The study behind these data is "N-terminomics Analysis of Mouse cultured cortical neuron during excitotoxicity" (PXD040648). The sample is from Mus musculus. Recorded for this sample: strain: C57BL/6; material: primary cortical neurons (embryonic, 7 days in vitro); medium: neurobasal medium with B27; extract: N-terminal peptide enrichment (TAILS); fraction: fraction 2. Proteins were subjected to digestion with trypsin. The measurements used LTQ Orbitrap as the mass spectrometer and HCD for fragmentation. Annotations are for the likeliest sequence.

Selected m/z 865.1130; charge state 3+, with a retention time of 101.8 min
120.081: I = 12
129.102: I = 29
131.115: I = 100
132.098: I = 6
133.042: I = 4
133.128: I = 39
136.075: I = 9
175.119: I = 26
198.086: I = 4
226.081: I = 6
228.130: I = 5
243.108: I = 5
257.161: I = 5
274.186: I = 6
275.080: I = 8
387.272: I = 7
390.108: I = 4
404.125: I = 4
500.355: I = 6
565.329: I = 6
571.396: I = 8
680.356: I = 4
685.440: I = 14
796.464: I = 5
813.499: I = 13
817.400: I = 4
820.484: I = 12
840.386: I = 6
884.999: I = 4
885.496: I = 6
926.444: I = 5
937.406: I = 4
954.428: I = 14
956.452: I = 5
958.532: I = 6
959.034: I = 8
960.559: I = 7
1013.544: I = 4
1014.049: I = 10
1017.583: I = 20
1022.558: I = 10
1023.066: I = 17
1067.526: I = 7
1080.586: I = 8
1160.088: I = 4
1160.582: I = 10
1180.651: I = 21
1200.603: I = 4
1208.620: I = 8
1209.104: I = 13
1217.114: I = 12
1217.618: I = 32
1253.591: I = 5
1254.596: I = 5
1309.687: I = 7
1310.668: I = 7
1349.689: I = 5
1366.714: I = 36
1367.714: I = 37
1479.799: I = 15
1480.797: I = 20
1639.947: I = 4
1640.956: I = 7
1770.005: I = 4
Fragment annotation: a1 at 133.128 | y12 isotope at 1367.714 | y12 at 1366.714 | y20++ isotope at 1217.618 | y1 at 175.119 | y10 at 1180.651 | y13 isotope at 1480.797 | y9 at 1017.583 | y17++ isotope at 1023.066 | y13 at 1479.799 | y6 at 685.440 | y7 at 813.499 | y20++ at 1217.114 | y14++ at 820.484 | imm F at 120.081 | y17++ at 1022.558 | y17-NH3++ at 1014.049 | b19++ at 1160.582 | imm Y at 136.075 | y5 at 571.396 | y16++ isotope at 959.034 | internal NC[+57.0215] at 275.080 | y11 at 1309.687 | y8 at 960.559 | y3 at 387.272 | y14 isotope at 1640.956 | y4 at 500.355 | y16++ at 958.532 | internal QFEK[+32.0564] at 565.329 | y2 at 274.186 | y15++ isotope at 885.496 | internal QN at 243.108 | y2-NH3 at 257.161 | y7-NH3 at 796.464 | y12-NH3 at 1349.689 | y15++ at 884.999 | internal NC[+57.0215]D at 390.108 | y14 at 1639.947 | y17-H2O++ at 1013.544 | y19++ at 1160.088 | imm C(cam) at 133.042 | internal C[+57.0215]DQ at 404.125 | b13++ at 817.400
Best hit: [+32.0564]-QNC[+57.0215]DQFEK[+32.0564]LGEYGFQNALIVR
Conf.: 90%
Runners-up: -
Modified residues: a deuterated dimethyl label on the N-terminus, carbamidomethylation on C3 and a deuterated dimethyl label on K8; Elemental formula: C115H169[2H]8N31O35S; Matched intensity: 67%; Backbone bonds with an ion: 19 of 20; Source protein: Albumin (ALB, P02769); Protein positions: 413-433; Taxon: Bos taurus; Precursor neutral mass: 2592.317 Da; Order not fixed by the main ion series: C3-D4